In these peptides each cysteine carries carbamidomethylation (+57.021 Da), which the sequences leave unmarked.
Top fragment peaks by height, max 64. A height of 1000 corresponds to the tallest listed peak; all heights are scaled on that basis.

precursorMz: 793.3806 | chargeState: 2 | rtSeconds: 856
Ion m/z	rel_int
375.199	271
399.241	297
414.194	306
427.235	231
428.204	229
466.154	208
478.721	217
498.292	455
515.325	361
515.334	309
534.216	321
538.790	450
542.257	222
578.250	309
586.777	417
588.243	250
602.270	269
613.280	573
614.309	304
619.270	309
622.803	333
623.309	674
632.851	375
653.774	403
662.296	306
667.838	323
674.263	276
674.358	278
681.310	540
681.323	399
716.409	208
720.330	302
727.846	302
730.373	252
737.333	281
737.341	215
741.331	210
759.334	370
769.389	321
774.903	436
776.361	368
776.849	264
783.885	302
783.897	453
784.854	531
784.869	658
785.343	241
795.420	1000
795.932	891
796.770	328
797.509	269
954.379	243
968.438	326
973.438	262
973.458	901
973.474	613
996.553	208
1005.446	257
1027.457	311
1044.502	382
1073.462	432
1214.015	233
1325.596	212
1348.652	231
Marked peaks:
- y8, 973.458
- precursor-NH3++, 784.869
- y10++, 586.777
- y9, 1044.502
- y9-NH3, 1027.457
- y5, 619.270
- b4, 414.194
- b13++, 720.330
- y3, 375.199
- b5, 542.257
- y8-NH3++, 478.721
- b12, 1325.596
Peptide call: LNDAQAPKEEDNNK
Confidence in the match: secure
Also possible: none found
Formula: C64H104N20O27 | Mass error: +5.5 ppm | Cleavages seen: 7 of 13 | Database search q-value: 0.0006 | Protein's organism: Staphylococcus aureus | Observed mass: 1584.747 Da

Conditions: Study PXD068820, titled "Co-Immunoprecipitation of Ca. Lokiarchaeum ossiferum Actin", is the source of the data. Biological source: Candidatus Lokiarchaeum ossiferum. Sample conditions: material: formaldehyde-crosslinked cell lysate; treatment: anti-Lokiactin antibody pull-down; extract: immunoprecipitation, on-bead digest. The proteins were cleaved with trypsin. Source instrument: timsTOF HT.